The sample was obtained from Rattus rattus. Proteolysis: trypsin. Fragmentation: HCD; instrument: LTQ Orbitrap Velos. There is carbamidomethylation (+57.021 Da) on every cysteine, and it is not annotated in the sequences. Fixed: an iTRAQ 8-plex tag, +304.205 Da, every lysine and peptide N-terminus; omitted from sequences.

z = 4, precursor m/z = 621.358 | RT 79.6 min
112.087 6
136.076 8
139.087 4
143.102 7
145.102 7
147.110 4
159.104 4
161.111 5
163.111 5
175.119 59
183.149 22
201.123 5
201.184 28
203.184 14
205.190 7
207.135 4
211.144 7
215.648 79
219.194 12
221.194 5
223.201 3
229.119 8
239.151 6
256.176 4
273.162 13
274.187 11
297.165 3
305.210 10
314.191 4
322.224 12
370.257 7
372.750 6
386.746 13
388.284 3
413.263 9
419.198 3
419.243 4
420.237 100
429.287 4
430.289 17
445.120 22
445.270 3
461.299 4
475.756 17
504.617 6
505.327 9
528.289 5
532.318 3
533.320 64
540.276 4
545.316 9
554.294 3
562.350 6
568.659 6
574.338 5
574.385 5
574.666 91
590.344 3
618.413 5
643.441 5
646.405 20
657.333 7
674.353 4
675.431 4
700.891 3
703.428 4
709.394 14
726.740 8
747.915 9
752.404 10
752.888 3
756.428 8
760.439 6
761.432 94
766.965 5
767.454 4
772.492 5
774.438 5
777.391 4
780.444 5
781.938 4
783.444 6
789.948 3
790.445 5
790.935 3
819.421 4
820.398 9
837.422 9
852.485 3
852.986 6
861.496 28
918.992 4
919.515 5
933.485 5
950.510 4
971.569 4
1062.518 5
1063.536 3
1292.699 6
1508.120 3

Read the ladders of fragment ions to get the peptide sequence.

The precursor has m/z 621.358 and charge 4+, which gives a neutral mass of 2481.403 Da.

y ladder, read from the C-terminal end, beginning with water plus a proton (19.018):
y1 175.119: +156.101 = R
y3 430.289: +255.170 = a gap that may be R + V (this step gives no order)
y4 545.316: +115.027 = D
y5 674.353: +129.037 = E
y6 837.422: +163.069 = Y
y7 950.510: +113.088 = L/I
Intact peptide (MH+) less the final y ion: 1531.90 = an open gap

b ions: N-terminus first, starting mass one proton (1.007):
b1 420.237: +419.230 = D with the terminal +304.21
b2 533.320: +113.083 = L/I
b3 646.405: +113.085 = L/I
b4 761.432: +115.027 = D
b6 971.569: +210.137 = a gap that may be L/I + P (this step gives no order)

b 971.569 plus y 950.510 differs from the neutral mass plus two protons by 561.34 = a gap that may be E + K(+304.21) (this step gives no order)

Together the steps give DLLD[gap 210.137][gap 561.34]LYED[gap 255.170]R, with each open stretch written as its mass. L is written for L/I.

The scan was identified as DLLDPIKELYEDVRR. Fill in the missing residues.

210.137 = PI (calculated 210.137)
561.34 = K[+304.2054]E (calculated 561.343)
255.170 = VR (calculated 255.170)
Calculated mass 2481.405 Da; observed 2481.403 Da.

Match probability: 99%
Peak annotations:
112.09 imm(R-NH3)
136.08 imm(Y)
175.12 y(1)
183.15 int(PI-CO)
201.12 int(LD-CO)
207.14 y(3)-NH3²⁺
211.14 int(PI)
215.65 y(3)²⁺
229.12 int(LD)
256.18 int(VR)
273.16 y(4)²⁺
305.21 intact tag
314.19 y(2)-NH3
413.26 y(3)-NH3
420.24 b(1)
430.29 y(3)
475.76 y(7)²⁺
504.62 y(9)³⁺
505.33 a(2)
528.29 y(4)-NH3
533.32 b(2)
540.28 y(8)²⁺
545.32 y(4)
562.35 int(KE)
574.67 y(11)³⁺
618.41 a(3)
643.44 int(PIK)
646.41 b(3)
657.33 y(5)-NH3
674.35 y(5)
675.43 int(IKE)
747.92 y(9)-NH3²⁺
756.43 y(9)²⁺
761.43 b(4)
766.97 b(8)²⁺
767.45 b(8)²⁺+i
772.49 int(PIKE)
819.42 y(6)-H2O
820.40 y(6)-NH3
837.42 y(6)
852.49 y(11)-H2O²⁺
852.99 y(11)-NH3²⁺
861.50 y(11)²⁺
933.49 y(7)-NH3
950.51 y(7)
971.57 b(6)
1062.52 y(8)-NH3
1063.54 y(8)-NH3+i